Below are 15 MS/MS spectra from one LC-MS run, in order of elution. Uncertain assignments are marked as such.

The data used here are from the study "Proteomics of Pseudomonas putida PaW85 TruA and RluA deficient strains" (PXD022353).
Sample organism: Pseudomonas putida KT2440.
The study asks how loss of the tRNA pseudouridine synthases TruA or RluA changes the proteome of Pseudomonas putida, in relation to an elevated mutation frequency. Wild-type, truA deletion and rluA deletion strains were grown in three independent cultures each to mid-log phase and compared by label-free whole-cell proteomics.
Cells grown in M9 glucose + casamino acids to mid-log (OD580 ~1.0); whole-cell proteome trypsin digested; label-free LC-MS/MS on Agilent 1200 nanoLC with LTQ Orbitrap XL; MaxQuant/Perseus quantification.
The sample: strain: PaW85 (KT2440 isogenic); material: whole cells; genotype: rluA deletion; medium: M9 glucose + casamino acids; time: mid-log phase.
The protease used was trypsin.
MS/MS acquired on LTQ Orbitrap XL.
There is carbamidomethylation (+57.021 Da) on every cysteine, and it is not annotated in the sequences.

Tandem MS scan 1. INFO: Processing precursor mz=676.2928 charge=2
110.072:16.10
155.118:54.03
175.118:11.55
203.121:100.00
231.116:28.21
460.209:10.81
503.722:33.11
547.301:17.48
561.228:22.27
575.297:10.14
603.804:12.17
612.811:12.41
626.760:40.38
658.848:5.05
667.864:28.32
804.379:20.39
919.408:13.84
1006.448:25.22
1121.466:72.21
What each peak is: 175.12 [y1], 804.38 [y6], 919.41 [y7], 460.21 [y7 2+], 1006.45 [y8], 503.72 [y8 2+], 1121.47 [y9], 561.23 [y9 2+], 626.76 [y10 2+], 231.12 [b2], 203.12 [a2]
Putative peptide: VMDSN(deam)DQEKER (prob. 0.98)
Calculated mass: 1350.5722 Da
Precursor mass error: -0.8 ppm
Species: Pseudomonas putida

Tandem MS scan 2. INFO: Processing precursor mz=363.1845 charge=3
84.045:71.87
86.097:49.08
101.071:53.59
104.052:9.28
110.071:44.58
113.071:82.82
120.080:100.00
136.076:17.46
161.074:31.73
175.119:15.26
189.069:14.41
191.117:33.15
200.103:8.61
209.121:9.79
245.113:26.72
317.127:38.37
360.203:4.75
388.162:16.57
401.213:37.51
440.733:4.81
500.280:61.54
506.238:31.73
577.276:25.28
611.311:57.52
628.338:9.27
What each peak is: 245.11 [y2], 401.21 [y3], 500.28 [y4], 628.34 [y5], 189.07 [b2], 317.13 [b3], 388.16 [b4], 611.31 [y5-NH3], 440.73 [y8-H2O 2+], 161.07 [a2], 84.05 [E-H2O immonium], 101.07 [Q immonium], 104.05 [M immonium]
Putative peptide: GMQAAQVRPE selected as M+1 (prob. 0.99)
Calculated mass: 1085.5288 Da
Species: Pseudomonas putida

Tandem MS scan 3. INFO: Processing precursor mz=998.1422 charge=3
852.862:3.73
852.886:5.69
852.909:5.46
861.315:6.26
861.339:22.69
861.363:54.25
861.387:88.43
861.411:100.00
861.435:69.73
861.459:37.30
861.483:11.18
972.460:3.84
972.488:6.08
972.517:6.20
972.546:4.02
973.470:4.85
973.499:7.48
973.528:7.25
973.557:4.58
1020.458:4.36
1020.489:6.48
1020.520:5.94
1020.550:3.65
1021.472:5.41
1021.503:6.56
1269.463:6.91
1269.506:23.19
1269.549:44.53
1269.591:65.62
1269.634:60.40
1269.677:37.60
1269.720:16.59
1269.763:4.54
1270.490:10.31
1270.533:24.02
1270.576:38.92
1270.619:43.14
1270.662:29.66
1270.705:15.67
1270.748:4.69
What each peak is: 1020.52 [y8], 1270.58 [b11], 1021.47 [b18 2+]
Putative peptide: HDGIYPDDPIFDDKRDAAPYTHYLR selected as M+2 (prob. 0.45) / LRDNADCADQEFDLLLEEDNPGLTVK selected as M+2 (prob. 0.05)
Another sequence also explains some of the peaks.

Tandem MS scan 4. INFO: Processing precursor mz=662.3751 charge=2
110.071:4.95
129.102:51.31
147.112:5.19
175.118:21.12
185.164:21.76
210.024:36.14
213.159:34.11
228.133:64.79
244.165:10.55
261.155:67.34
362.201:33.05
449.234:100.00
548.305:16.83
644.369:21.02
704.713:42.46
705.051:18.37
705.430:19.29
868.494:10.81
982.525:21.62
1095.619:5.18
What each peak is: 175.12 [y1], 705.43 [y6], 868.49 [y7], 982.53 [y8], 1095.62 [y9], 548.31 [y9 2+], 228.13 [b2]
Putative peptide: LNLNYTITSKR selected as M+1 (prob. 0.99)
Calculated mass: 1321.7354 Da
Species: Pseudomonas putida

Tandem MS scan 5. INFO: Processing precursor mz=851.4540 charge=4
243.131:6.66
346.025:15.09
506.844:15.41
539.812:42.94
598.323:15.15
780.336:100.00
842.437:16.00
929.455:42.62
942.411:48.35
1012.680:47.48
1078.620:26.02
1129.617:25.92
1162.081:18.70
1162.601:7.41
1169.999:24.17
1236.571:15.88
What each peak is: 598.32 [y5], 1078.62 [y10], 539.81 [y10 2+], 243.13 [b2], 1236.57 [b12]
Putative peptide: IEVEGSGNHVDVPQPKPVEAPAAPIAAKPEPQK selected as M+3 (prob. 0.60)

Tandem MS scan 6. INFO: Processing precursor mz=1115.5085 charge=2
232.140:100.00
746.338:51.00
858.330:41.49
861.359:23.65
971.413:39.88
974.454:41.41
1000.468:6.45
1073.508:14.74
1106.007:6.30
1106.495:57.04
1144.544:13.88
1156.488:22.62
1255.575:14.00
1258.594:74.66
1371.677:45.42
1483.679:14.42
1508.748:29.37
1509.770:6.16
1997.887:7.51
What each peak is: 232.14 [y2], 746.34 [y7], 861.36 [y8], 974.45 [y9], 1073.51 [y10], 1144.54 [y11], 1258.59 [y12], 1371.68 [y13], 1508.75 [y14], 858.33 [b7], 971.41 [b8], 1156.49 [b10], 1255.58 [b11], 1483.68 [b13], 1997.89 [b18], 1106.01 [p-H2O 2+], 1106.50 [p-NH3 2+]
Putative peptide: TEMTEEHLNAVLDQEAADGR selected as M+1 (prob. 0.90)
Calculated mass: 2228.0015 Da
Species: Pseudomonas putida

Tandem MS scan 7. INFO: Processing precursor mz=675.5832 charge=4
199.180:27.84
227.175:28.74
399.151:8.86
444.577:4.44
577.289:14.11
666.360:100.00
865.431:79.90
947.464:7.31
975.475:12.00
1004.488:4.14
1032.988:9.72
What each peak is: 666.36 [y11 2+], 444.58 [y11 3+], 865.43 [y15 2+], 577.29 [y15 3+], 975.48 [y17 2+], 1032.99 [y18 2+], 227.18 [b2], 199.18 [a2], 399.15 [internal PGED]
Putative peptide: ILMAGFDGYPGEDPRNADTNKLFR selected as M+2 (prob. 0.60)

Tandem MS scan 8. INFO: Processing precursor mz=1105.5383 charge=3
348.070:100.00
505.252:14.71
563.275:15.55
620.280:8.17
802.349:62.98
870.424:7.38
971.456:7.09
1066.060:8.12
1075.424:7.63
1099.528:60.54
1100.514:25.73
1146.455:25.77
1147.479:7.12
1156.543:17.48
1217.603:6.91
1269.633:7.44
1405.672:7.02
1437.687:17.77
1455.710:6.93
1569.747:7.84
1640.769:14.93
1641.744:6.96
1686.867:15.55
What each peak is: 505.25 [y4], 620.28 [y5], 870.42 [y7], 971.46 [y8], 1156.54 [y10], 1269.63 [y11], 1455.71 [y13], 1569.75 [y14], 1640.77 [y15], 563.28 [b4], 1217.60 [b10], 1437.69 [y13-H2O], 1099.53 [p-NH3 3+]
Putative peptide: MRQFPQGQMLNTLQANGELNATHIDQMAR selected as M+1 (prob. 0.80)

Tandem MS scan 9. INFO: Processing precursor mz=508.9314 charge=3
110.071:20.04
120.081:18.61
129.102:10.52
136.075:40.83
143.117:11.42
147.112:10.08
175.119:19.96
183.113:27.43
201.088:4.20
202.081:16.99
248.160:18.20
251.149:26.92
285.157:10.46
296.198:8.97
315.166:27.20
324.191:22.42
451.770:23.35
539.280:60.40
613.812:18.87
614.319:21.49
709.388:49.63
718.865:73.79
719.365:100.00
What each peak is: 147.11 [y1], 248.16 [y2], 539.28 [y4], 709.39 [y6], 202.08 [b2], 315.17 [b3], 614.32 [b6], 129.10 [y1-H2O], 136.08 [Y immonium]
Putative peptide: NSLLGEAEGLYQTK selected as M+2 (prob. 0.99)
Calculated mass: 1521.7675 Da
Species: Pseudomonas putida

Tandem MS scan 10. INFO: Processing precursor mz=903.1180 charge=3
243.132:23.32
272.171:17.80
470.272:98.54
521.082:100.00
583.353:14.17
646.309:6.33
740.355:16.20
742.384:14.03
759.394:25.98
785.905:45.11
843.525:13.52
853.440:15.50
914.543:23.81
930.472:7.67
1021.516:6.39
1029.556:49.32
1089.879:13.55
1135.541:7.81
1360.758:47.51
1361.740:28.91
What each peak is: 272.17 [y2], 470.27 [y4], 583.35 [y5], 914.54 [y8], 1029.56 [y9], 742.38 [y13 2+], 785.91 [y14 2+], 1135.54 [b9], 243.13 [internal LE]
Putative peptide: KNVCYLEIDSPYGHDAFLIPTPR selected as M+2 (prob. 0.90)
Calculated mass: 2704.3319 Da
Species: Pseudomonas putida

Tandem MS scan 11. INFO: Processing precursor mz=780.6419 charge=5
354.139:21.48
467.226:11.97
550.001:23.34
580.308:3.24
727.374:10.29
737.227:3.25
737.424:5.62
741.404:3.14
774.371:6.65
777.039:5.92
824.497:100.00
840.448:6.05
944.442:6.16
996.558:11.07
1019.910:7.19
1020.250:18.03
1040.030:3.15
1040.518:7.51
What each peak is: 824.50 [y14 2+], 550.00 [y14 3+], 1019.91 [y28 3+], 354.14 [b3], 467.23 [b4], 580.31 [b5], 727.37 [b6], 1020.25 [y28 3+ M+1]
Putative peptide: TDHILFIASGAFHLSKPSDLVPELQGRLPIRVELK selected as M+2 (prob. 0.60)

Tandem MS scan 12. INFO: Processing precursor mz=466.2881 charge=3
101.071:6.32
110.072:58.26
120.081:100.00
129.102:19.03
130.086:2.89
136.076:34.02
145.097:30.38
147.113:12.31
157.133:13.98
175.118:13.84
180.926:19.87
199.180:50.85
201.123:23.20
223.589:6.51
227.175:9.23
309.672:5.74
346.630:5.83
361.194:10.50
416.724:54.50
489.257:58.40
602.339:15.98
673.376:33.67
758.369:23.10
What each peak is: 175.12 [y1], 361.19 [y2], 489.26 [y3], 602.34 [y4], 673.38 [y5], 227.18 [b2], 199.18 [a2], 101.07 [Q immonium]
Putative peptide: ILLIQAAALQWR selected as M+1 (prob. 0.99)
Calculated mass: 1394.8398 Da
Species: Pseudomonas putida

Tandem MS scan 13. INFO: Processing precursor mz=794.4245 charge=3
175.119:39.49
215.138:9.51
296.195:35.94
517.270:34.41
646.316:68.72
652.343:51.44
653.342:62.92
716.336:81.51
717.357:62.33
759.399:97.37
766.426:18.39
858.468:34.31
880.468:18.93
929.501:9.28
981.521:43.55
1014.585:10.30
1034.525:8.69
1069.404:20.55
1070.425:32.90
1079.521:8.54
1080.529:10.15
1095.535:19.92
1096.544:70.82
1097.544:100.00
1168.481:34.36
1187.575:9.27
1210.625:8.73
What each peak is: 175.12 [y1], 517.27 [y5], 646.32 [y6], 759.40 [y7], 858.47 [y8], 929.50 [y9], 1187.58 [y11], 215.14 [b2], 981.52 [b9], 296.20 [b3-H2O], 653.34 [b12-NH3 2+]
Putative peptide: LTVMAEAHKLVEEAVIEAAAER selected as M+1 (prob. 0.90)
Calculated mass: 2379.2468 Da
Species: Pseudomonas putida

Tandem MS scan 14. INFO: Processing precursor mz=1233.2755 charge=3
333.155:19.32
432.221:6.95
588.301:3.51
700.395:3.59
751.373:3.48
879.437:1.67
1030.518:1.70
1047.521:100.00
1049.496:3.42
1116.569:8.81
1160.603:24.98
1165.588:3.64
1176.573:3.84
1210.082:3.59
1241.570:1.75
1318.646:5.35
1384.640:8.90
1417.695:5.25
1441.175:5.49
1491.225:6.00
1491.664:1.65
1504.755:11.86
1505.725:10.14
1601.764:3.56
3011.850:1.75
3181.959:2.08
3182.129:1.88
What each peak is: 588.30 [y5], 751.37 [y6], 879.44 [y7], 1047.52 [y9], 1160.60 [y10], 1504.76 [y13], 333.16 [b3], 432.22 [b4]
Putative peptide: NAFVLSSAQAFNLDGSVNEQVDTQLPAQYANLDR selected as M+2 (prob. 0.50)

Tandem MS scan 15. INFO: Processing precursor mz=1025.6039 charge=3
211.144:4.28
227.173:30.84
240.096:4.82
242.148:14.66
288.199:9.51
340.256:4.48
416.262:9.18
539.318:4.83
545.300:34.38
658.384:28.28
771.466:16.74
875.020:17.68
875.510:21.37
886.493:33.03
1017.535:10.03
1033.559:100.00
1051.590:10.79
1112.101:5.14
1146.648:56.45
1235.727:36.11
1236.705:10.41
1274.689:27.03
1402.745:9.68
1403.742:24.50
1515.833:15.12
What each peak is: 288.20 [y2], 416.26 [y3], 545.30 [y4], 658.38 [y5], 771.47 [y6], 886.49 [y7], 1033.56 [y8], 1146.65 [y9], 1274.69 [y10], 1402.75 [y11], 1515.83 [y12], 227.17 [b2], 340.26 [b3], 1051.59 [b10], 1235.73 [b12], 211.14 [internal PI], 242.15 [internal IQ], 539.32 [internal PSLGLA], 1403.74 [y11 M+1]
Putative peptide: LLLLDEPSLGLAPIIIQQIFDIIEQLR selected as M+1 (prob. 0.99)
Calculated mass: 3072.7839 Da
Species: Pseudomonas putida